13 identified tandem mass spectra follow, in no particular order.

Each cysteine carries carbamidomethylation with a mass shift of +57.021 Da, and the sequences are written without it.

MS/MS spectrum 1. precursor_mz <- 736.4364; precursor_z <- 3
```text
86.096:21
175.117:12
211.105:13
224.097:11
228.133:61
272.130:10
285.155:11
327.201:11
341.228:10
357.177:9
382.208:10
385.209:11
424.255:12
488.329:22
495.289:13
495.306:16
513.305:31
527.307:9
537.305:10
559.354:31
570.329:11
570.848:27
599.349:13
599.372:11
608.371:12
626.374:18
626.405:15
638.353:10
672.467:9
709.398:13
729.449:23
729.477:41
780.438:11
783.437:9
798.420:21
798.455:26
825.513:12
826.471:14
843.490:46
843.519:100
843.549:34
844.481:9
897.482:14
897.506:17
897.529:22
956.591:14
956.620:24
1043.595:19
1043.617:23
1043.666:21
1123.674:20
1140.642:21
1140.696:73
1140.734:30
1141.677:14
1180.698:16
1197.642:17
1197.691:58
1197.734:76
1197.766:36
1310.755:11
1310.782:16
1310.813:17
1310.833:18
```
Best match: VQITAIGDVLGPSINGLASLIR (very strong)
Chemical formula: C98H171N27O30
Theoretical neutral mass: 2206.2685 Da
Explained intensity: 46%
Stretches of unproven order: V1-Q2, I3-A5, I6-V9, G16-L17, S19-I21
Peak labels: Imm-L/I = 86.10 | y1 = 175.12 | b2-NH3 = 211.11 | b2 = 228.13 | int. ING = 285.16 | int. AIGD = 357.18 | int. IGDV = 385.21 | b4-H2O = 424.26 | y4 = 488.33 | b5-H2O = 495.29 | b5 = 513.31 | y5 = 559.35 | y11^2 = 570.85 | y12^2 = 599.35 | b6-H2O = 608.37 | y7 = 729.45 | b8-H2O = 780.44 | y8-NH3 = 826.47 | y8 = 843.52 | b9 = 897.51 | y9 = 956.59 | y10 = 1043.62 | y11 = 1140.70 | y12 = 1197.69 | y13 = 1310.78

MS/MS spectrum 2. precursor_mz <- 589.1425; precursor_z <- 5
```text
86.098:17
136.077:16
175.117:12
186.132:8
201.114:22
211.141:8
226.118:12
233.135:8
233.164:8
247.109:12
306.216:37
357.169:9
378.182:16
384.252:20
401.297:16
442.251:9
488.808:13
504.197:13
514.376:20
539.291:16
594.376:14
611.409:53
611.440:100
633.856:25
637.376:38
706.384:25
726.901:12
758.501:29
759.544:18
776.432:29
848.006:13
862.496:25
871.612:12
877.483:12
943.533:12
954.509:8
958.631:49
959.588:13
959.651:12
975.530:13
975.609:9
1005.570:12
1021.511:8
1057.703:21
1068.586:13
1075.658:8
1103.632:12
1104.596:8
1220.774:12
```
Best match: VVGRPQPQLQYVDALGYVSLFPLLLR (strong)
Chemical formula: C139H221N35O35
Theoretical neutral mass: 2940.6589 Da
Explained intensity: 50%
Stretches of unproven order: V1-Q6, P7-Q8, L9-Q10, V12-A14, L15-Y17, S19-L20
Peak labels: Imm-L/I = 86.10 | Imm-Y = 136.08 | y1 = 175.12 | y5^2 = 306.22 | y3 = 401.30 | y4 = 514.38 | y5 = 611.44 | b11^2 = 633.86 | b6 = 637.38 | y6 = 758.50 | b14^2 = 776.43 | b8 = 862.50 | y8 = 958.63 | y17-NH3^2 = 975.53 | y9 = 1057.70 | b10 = 1103.63

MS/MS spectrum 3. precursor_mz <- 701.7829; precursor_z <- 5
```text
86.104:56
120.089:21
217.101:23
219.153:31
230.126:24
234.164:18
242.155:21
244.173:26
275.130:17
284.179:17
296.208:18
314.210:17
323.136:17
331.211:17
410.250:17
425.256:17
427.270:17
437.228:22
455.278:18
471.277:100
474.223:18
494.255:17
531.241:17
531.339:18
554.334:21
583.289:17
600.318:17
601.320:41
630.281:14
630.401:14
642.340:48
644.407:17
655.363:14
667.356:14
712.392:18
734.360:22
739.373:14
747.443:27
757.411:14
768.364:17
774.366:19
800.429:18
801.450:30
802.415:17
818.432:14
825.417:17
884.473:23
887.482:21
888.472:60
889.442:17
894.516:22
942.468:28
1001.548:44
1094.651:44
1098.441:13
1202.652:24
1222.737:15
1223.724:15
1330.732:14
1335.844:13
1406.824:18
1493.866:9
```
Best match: AVGNIVTGDDIQTQVILNCSALQSLLHLLSSPK (strong)
Chemical formula: C152H258N42O50S
Theoretical neutral mass: 3503.8658 Da
Explained intensity: 18%
Stretches of unproven order: A1-V6, T7-G8, I11-L17, N18-C19, A21-L22, S24-H27, L28-K33
Peak labels: b6 = 554.33 | y6 = 644.41 | b8 = 712.39 | y14^2 = 747.44 | y15-H2O^2 = 818.43 | y16^2 = 884.47 | b10 = 942.47 | y10 = 1094.65 | y11 = 1222.74 | y24-H2O^2 = 1330.73 | y13 = 1406.82 | y14 = 1493.87

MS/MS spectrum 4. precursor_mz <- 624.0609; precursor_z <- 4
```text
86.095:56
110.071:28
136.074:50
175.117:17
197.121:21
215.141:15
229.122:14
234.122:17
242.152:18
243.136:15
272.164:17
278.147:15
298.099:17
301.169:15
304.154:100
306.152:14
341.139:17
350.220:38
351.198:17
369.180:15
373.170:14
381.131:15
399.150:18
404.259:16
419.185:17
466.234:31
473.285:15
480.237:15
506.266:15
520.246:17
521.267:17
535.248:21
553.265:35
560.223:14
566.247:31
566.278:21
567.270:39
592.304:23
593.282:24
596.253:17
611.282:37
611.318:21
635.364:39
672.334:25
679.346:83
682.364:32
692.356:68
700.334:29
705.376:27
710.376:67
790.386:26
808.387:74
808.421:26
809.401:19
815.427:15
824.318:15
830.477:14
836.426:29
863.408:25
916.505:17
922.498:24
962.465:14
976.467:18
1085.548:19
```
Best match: VIHCTVPPGVDSFYLEIFDER (strong)
Chemical formula: C114H169N27O34S
Theoretical neutral mass: 2492.2046 Da
Explained intensity: 40%
Stretches of unproven order: V1-H3, C4-T5, P7-L15, D19-E20
Peak labels: Imm-L/I = 86.10 | Imm-H = 110.07 | Imm-Y = 136.07 | y1 = 175.12 | b5^2 = 306.15 | b3 = 350.22 | int. PGVD = 369.18 | y3 = 419.19 | int. PPGVD = 466.23 | int. FYLE = 553.27 | y4 = 566.25 | b5-H2O = 593.28 | y5 = 679.35 | b6-H2O = 692.36 | b6 = 710.38 | y6-H2O = 790.39 | y6 = 808.39

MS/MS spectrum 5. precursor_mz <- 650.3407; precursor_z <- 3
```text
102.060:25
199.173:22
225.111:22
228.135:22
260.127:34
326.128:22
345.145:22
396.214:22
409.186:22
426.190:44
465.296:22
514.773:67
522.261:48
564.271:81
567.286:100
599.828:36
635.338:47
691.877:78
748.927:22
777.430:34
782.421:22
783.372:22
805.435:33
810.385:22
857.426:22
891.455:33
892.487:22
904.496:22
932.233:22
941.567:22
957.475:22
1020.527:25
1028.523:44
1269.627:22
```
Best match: [Gln->pyro-Glu]-QLDNILAAVHDVLNESSK (strong)
Chemical formula: C84H137N23O30
Theoretical neutral mass: 1947.9902 Da
Explained intensity: 38%
Stretches of unproven order: Q1-D3, N4-I5, A7-V9, D11-L13, N14-K18
Peak labels: y5 = 564.27 | b5 = 567.29 | y12^2 = 635.34 | y13^2 = 691.88 | y15^2 = 805.44 | y8 = 891.46 | b9-NH3 = 904.50 | y9 = 1028.52

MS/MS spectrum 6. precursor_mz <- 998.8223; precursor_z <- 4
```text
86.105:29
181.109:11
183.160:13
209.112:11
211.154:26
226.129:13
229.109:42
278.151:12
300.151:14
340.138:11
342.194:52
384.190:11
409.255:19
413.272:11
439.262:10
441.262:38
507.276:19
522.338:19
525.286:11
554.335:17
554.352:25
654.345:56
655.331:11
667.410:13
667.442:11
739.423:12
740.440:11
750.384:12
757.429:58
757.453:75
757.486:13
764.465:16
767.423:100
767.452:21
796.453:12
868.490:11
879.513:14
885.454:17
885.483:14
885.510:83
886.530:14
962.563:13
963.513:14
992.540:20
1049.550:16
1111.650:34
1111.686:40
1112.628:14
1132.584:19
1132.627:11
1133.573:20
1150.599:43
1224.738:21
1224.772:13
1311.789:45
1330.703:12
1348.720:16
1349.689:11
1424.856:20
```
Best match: NALAHFLPQGTPTPLIPMLVIIETISLLIQPMALAVR (strong)
Chemical formula: C186H311N45O47S2
Theoretical neutral mass: 3991.2770 Da
Explained intensity: 45%
Stretches of unproven order: N1-H5, P8-Q9, P12-T13, P14-T24, P31-R37
Peak labels: int. PQGT = 384.19 | b5 = 507.28 | b10^2 = 525.29 | b6 = 654.35 | b7-NH3 = 750.38 | y7 = 757.43 | b7 = 767.42 | y8 = 885.51 | b9 = 992.54 | b10 = 1049.55 | y10 = 1111.65 | b11-H2O = 1132.58 | b11-NH3 = 1133.57 | b11 = 1150.60 | y11 = 1224.74 | y12 = 1311.79 | b13-H2O = 1330.70 | b13 = 1348.72 | y13 = 1424.86

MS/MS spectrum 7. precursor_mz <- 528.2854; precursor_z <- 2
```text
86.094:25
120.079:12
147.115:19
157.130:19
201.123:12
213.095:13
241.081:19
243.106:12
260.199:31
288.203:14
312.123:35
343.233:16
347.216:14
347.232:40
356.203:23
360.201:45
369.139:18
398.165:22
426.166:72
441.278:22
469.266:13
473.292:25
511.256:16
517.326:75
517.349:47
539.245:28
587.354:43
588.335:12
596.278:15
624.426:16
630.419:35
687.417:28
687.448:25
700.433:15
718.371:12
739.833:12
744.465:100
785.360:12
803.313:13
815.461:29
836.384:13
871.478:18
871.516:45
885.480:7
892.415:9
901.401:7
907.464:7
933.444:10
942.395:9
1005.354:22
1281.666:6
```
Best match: [Gln->pyro-Glu]-QEAGGLGISIK (strong)
Chemical formula: C46H78N12O16
Theoretical neutral mass: 1054.5659 Da
Explained intensity: 47%
Stretches of unproven order: Q1-E2
Peak labels: Imm-L/I = 86.09 | y1 = 147.12 | int. IS = 201.12 | b2 = 241.08 | y2 = 260.20 | b3 = 312.12 | y3 = 347.23 | b4 = 369.14 | b5 = 426.17 | a6 = 511.26 | y5 = 517.33 | b6 = 539.25 | b7 = 596.28 | y6 = 630.42 | y7 = 687.45 | y8 = 744.47

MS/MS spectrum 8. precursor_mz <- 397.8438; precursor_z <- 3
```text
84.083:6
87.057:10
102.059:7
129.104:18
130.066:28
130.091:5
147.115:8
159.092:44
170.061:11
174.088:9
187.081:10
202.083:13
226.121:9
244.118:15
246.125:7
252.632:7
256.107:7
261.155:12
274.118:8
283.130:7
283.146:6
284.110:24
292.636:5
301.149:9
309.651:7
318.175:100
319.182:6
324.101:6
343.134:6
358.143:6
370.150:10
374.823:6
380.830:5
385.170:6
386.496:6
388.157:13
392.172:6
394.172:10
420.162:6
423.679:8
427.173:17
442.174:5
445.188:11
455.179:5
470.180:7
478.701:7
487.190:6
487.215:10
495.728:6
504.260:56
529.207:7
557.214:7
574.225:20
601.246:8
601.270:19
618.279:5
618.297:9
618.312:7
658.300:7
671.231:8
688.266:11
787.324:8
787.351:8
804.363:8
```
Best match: NSWGENWGNK (very strong)
Chemical formula: C52H70N16O17
Theoretical neutral mass: 1190.5105 Da
Explained intensity: 65%
Stretches of unproven order: N1-S2
Peak labels: y1-H2O = 129.10 | y1 = 147.12 | Imm-W = 159.09 | a2 = 174.09 | b2 = 202.08 | y4-NH3^2 = 244.12 | int. SW-CO = 246.13 | y4^2 = 252.63 | int. SW-H2O = 256.11 | y2 = 261.16 | int. SW = 274.12 | y3-NH3 = 301.15 | y5^2 = 309.65 | y3 = 318.18 | b3-H2O = 370.15 | b3 = 388.16 | precursor-NH3^3 = 392.17 | y7-NH3^2 = 394.17 | b4-H2O = 427.17 | b4 = 445.19 | int. WGEN = 487.19 | y8-NH3^2 = 487.22 | y8^2 = 495.73 | y4 = 504.26 | b5 = 574.23 | y5-NH3 = 601.27 | y5 = 618.30 | b6-NH3 = 671.23 | b6 = 688.27 | y7-NH3 = 787.32 | y7 = 804.36

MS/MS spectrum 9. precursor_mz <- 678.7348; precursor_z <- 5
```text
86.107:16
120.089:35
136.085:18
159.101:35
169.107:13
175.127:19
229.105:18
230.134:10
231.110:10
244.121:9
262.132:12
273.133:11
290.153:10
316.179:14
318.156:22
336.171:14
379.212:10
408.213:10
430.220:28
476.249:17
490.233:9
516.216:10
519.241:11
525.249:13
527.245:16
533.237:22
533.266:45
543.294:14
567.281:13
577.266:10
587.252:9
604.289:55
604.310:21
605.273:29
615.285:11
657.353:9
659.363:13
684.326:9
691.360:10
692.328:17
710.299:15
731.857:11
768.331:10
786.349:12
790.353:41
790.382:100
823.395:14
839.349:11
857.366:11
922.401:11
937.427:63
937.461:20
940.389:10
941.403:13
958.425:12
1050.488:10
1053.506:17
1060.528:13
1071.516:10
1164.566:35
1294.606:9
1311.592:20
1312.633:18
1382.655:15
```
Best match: ATYATSDFTLLELNNAANPAFNLFWAGWDR (strong)
Chemical formula: C157H221N39O46
Theoretical neutral mass: 3388.6153 Da
Explained intensity: 33%
Stretches of unproven order: A1-D7, L11-P19, A20-F21, N22-L23, G27-R30
Peak labels: b5-H2O = 490.23 | y4-NH3 = 516.22 | y4 = 533.24 | int. PAFNL = 543.29 | b6-H2O = 577.27 | y5-NH3 = 587.25 | y5 = 604.29 | b7 = 710.30 | y12-NH3^2 = 731.86 | y6 = 790.35 | b8-H2O = 839.35 | b8 = 857.37 | y7 = 937.43 | b9-H2O = 940.39 | b9 = 958.43 | b10-H2O = 1053.51 | b10 = 1071.52 | y9 = 1164.57 | y10-NH3 = 1294.61 | y11 = 1382.66

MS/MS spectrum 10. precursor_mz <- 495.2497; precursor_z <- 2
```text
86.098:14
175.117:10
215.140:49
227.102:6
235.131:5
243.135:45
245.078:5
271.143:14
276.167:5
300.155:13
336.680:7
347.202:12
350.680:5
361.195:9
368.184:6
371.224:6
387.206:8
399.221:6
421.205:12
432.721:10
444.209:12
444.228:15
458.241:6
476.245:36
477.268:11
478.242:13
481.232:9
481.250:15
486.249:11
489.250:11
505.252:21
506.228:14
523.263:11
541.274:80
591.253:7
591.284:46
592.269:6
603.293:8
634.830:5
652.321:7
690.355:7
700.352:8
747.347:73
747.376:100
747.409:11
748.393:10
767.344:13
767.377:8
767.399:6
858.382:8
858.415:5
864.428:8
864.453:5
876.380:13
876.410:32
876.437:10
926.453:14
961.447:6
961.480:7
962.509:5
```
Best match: LEGVDEATR (very strong)
Chemical formula: C40H68N12O17
Theoretical neutral mass: 988.4825 Da
Explained intensity: 43%
Stretches of unproven order: none
Peak labels: Imm-L/I = 86.10 | y1 = 175.12 | a2 = 215.14 | b2 = 243.14 | int. DE = 245.08 | y2 = 276.17 | b3 = 300.16 | y3 = 347.20 | b4 = 399.22 | y4-H2O = 458.24 | y4 = 476.25 | precursor-H2O^2 = 486.25 | y5 = 591.28 | y6 = 690.36 | y7 = 747.38 | y8-H2O = 858.38 | y8 = 876.41

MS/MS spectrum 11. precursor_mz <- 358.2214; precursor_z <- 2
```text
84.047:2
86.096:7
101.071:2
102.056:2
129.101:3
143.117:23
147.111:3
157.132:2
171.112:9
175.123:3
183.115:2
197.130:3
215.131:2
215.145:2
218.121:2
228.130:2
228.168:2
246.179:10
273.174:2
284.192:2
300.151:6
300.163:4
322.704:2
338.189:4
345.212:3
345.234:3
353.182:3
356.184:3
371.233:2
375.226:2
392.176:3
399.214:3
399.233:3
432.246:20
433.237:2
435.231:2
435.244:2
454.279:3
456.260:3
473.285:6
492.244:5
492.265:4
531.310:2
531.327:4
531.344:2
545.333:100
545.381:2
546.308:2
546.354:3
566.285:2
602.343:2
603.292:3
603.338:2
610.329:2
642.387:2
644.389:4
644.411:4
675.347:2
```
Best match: AVLGEVK (very strong)
Chemical formula: C32H58N8O10
Theoretical neutral mass: 714.4276 Da
Explained intensity: 63%
Stretches of unproven order: none
Peak labels: Imm-L/I = 86.10 | y1-H2O = 129.10 | a2 = 143.12 | y1 = 147.11 | b2 = 171.11 | y2-H2O = 228.17 | y2 = 246.18 | b3 = 284.19 | int. LGE = 300.15 | y6^2 = 322.70 | y3 = 375.23 | y4 = 432.25 | y5 = 545.33 | y6 = 644.39

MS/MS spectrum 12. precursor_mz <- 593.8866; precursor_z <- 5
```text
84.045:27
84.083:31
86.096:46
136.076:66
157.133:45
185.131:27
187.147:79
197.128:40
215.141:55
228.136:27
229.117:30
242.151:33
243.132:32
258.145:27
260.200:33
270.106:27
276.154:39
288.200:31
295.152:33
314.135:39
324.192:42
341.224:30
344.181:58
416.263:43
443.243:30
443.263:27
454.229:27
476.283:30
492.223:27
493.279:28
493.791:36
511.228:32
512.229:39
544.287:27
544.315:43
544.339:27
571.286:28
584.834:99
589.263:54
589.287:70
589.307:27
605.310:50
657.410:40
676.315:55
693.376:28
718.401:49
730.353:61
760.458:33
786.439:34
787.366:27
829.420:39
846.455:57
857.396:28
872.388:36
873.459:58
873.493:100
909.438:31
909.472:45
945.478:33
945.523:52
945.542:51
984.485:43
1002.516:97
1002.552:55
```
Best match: TLEVVSPSQSVTGSAGHTPYYQSPTDEK (strong)
Chemical formula: C128H197N33O48
Theoretical neutral mass: 2964.3989 Da
Explained intensity: 26%
Stretches of unproven order: T1-L2, V5-Q22, T25-D26, E27-K28
Peak labels: Imm-E-H2O = 84.05 | Imm-L/I = 86.10 | Imm-Y = 136.08 | a2 = 187.15 | b2-H2O = 197.13 | b2 = 215.14 | y2-H2O = 258.15 | y2 = 276.15 | int. PTD = 314.14 | b3 = 344.18 | b4 = 443.24 | y4 = 492.22 | y5 = 589.29 | y6 = 676.32 | b19-H2O^2 = 909.47

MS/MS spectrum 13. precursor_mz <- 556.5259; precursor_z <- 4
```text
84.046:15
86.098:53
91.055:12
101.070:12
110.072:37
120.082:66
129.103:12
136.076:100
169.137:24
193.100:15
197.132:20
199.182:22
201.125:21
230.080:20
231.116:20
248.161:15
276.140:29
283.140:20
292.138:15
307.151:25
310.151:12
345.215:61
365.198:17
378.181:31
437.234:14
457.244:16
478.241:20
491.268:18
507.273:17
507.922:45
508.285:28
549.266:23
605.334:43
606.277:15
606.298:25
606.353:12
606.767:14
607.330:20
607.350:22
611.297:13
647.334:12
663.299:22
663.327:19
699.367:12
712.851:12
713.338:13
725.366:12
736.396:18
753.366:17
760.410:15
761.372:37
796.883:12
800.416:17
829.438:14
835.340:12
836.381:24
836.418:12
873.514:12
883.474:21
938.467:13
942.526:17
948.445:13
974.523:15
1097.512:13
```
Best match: QFVVFEGNHYFYSPYPTK (strong)
Chemical formula: C109H143N23O28
Theoretical neutral mass: 2222.0473 Da
Explained intensity: 32%
Stretches of unproven order: Q1-F2, V3-Y10, F11-S13, T17-K18
Peak labels: Imm-E-H2O = 84.05 | a1 = 101.07 | Imm-H = 110.07 | Imm-F = 120.08 | y1-H2O = 129.10 | Imm-Y = 136.08 | y2 = 248.16 | b2 = 276.14 | y3 = 345.22 | b4-NH3 = 457.24 | y4 = 508.29 | y5 = 605.33 | b10^2 = 611.30

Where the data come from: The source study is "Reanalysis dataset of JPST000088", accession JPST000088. Sample origin: Homo sapiens. Raw data were re-searched with three search engines and a combined score under target-decoy FDR control. Runs are repeated analyses of the same fibroblast line, with no experimental groups. Proteolysis: trypsin. These spectra were measured on TripleTOF 5600.